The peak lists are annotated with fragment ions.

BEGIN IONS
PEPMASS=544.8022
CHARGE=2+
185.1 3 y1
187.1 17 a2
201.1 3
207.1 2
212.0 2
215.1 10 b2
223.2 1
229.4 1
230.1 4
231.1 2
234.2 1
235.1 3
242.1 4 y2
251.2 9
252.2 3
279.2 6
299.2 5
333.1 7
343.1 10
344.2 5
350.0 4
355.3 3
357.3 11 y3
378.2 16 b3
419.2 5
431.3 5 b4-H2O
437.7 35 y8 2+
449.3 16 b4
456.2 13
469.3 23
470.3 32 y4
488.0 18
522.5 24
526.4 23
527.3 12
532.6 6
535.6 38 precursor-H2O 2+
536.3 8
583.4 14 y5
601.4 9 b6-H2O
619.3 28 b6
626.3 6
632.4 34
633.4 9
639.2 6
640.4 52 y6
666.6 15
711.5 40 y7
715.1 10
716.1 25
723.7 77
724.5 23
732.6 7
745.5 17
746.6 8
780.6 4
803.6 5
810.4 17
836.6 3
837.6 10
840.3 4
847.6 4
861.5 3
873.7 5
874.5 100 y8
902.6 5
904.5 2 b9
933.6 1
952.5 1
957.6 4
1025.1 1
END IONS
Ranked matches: {"TLYAGIIDGR[+10.0083]": "firm, 99%"}
Modifications: a heavy SILAC label on R10 | Formula: C42[13C]6H79N9[15N]4O15 | Precursor error: -0.3 ppm | Intensity explained: 46% | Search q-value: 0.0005 | Taxon: Staphylococcus aureus | Order not shown by the fragments: T1-L2

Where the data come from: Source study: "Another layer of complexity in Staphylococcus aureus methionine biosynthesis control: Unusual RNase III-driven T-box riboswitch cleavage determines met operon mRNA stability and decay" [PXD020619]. Sample from Staphylococcus aureus subsp. aureus str. Newman. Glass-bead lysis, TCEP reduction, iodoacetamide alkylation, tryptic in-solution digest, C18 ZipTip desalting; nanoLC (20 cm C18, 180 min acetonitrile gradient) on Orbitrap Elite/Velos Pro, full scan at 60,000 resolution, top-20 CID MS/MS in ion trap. Recorded for this sample: strain: Newman; material: cells; medium: chemically defined medium without methionine; treatment: methionine addition after methionine deprivation; dose: 10 mM methionine. Protease for the digest: trypsin. Fragment tolerance: 0.5 m/z.